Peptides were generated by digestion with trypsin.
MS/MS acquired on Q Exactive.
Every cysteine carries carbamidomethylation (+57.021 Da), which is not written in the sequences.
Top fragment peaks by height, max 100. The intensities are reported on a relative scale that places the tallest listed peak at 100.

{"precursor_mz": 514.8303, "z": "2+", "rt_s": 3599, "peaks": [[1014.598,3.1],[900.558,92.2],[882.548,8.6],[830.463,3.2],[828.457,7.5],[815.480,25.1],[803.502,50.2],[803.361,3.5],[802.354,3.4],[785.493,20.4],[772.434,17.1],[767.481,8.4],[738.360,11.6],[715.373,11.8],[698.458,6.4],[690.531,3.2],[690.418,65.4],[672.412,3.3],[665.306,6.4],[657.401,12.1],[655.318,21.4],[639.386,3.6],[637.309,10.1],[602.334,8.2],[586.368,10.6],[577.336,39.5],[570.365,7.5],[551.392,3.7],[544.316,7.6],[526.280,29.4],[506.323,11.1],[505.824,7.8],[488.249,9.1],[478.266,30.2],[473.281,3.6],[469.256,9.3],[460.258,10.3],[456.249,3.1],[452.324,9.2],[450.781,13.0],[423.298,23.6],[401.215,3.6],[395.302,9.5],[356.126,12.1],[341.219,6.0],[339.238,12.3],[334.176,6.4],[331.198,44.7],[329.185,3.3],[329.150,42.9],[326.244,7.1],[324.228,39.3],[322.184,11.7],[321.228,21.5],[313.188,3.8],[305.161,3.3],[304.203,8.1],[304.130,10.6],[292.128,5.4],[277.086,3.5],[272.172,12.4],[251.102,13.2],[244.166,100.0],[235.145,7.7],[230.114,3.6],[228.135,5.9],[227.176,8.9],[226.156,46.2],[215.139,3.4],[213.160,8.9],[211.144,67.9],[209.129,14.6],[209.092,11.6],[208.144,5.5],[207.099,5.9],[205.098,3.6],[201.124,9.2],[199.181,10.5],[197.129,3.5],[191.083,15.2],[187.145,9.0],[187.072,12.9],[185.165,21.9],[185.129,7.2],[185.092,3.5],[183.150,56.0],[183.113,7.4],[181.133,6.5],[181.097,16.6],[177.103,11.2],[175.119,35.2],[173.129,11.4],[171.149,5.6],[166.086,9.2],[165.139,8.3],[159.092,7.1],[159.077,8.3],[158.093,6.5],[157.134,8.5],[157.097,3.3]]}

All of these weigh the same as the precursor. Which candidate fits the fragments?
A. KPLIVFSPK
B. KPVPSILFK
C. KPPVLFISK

Result: A, KPLIVFSPK.

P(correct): 0.99
Annotation: 157.097 (internal-SP-CO), 183.150 (internal-PL-CO), 185.092 (internal-SP), 185.165 (internal-IV-CO), 199.181 (internal-LI-CO), 208.144 (b2-H2O), 209.129 (b2-NH3), 211.144 (internal-PL), 213.160 (internal-IV), 226.156 (b2), 227.176 (internal-LI), 244.166 (y2), 313.188 (y3-H2O), 321.228 (b3-H2O), 324.228 (internal-PLI), 326.244 (internal-LIV), 331.198 (y3), 334.176 (internal-VFS), 339.238 (b3), 341.219 (b6-NH3++), 423.298 (internal-PLIV), 450.781 (y8++), 452.324 (b4), 460.258 (y4-H2O), 478.266 (y4), 505.824 (precursor-H2O++), 551.392 (b5), 570.365 (internal-PLIVF), 577.336 (y5), 657.401 (internal-PLIVFS), 672.412 (y6-H2O), 690.418 (y6), 698.458 (b6), 767.481 (b7-H2O), 785.493 (b7), 803.502 (y7), 882.548 (b8), 900.558 (y8)